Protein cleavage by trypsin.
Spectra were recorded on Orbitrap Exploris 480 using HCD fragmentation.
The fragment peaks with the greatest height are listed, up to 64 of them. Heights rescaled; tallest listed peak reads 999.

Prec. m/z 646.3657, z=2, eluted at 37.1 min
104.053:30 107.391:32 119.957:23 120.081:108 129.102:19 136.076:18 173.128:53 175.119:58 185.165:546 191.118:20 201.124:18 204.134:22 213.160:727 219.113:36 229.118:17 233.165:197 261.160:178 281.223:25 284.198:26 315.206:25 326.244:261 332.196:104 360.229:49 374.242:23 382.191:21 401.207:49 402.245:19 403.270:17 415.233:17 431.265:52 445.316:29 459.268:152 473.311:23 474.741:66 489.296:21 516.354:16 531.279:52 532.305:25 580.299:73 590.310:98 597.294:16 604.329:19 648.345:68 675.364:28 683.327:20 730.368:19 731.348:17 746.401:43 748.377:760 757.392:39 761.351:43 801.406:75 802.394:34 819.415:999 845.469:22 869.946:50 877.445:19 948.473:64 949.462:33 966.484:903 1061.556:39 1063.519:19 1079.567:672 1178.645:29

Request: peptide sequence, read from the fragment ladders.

The uncharged mass of the precursor at m/z 646.3657 (2+) is 1290.717 Da.

y series, C-terminal residue first, counted from water plus a proton (19.018):
y1 175.119: +156.101 = R
y3 402.245: +227.126 = a gap that fits A + R, or L/I + N, or Q + V (order open)
y4 459.268: +57.023 = G
y5 590.310: +131.042 = M
y7 748.377: +158.067 = a gap that fits A + S, or G + T (order open)
y8 819.415: +71.038 = A
y9 966.484: +147.069 = F
y10 1079.567: +113.083 = L/I
y11 1178.645: +99.078 = V
Last y -> MH+ (whole peptide): 113.08 = L/I

In the b series, reading runs from the N-terminus and begins at a proton (1.007):
b2 213.160: +212.153 = a gap that fits L/I + V (order open)
b3 326.244: +113.084 = L/I
b4 473.311: +147.067 = F

These singly charged ions give only part of the sequence: LVLFA[gap 158.067]MG[gap 227.126]R. Read L as L or I.

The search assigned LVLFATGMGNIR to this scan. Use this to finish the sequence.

The gap of 158.067 is TG, calculated 158.069.
The gap of 227.126 is NI, calculated 227.127.
Calculated mass 1290.712 Da; observed 1290.717 Da.

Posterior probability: 0.99
Peak identities:
imm(M): 104.05
imm(F): 120.08
y1: 175.12
a2: 185.17
int. FA-CO: 191.12
b2: 213.16
int. FA: 219.11
int. LF-CO: 233.17
int. LF: 261.16
b3: 326.24
int. LFA: 332.20
int. VLF: 360.23
y8-H2O++: 401.21
y3: 402.25
int. VLFA: 431.27
a4: 445.32
y4: 459.27
b4: 473.31
y9-H2O++: 474.74
y10-H2O++: 531.28
y5: 590.31
y7-H2O: 730.37
y7-NH3: 731.35
y7: 748.38
y8-H2O: 801.41
y8-NH3: 802.39
y8: 819.42
y9-H2O: 948.47
y9-NH3: 949.46
y9: 966.48
y10-H2O: 1061.56
y10: 1079.57
y11: 1178.65